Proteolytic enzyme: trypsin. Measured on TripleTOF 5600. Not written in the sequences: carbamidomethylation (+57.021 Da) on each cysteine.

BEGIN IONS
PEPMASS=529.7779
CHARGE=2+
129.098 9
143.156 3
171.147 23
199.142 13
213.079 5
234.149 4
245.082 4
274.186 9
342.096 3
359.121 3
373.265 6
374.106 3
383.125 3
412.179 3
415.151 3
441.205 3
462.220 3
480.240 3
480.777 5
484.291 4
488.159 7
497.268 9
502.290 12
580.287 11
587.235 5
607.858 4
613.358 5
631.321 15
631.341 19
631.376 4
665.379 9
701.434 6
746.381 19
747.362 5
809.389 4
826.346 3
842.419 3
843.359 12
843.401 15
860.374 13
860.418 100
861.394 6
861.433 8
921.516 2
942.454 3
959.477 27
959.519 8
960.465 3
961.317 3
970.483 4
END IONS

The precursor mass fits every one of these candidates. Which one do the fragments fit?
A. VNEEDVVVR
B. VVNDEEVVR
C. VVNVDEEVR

B, which is VVNDEEVVR. How many b and y ions match? 4 for A, 8 for B and 6 for C.

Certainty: 99%
Peak labels: 860.418 (y7), 959.477 (y8), 171.147 (a2), 631.341 (y5), 746.381 (y6), 843.401 (y7-NH3), 199.142 (b2), 502.290 (y4), 274.186 (y2), 488.159 (int NDEE), 484.291 (y4-H2O), 942.454 (y8-NH3), 359.121 (int NDE), 480.240 (y8^2)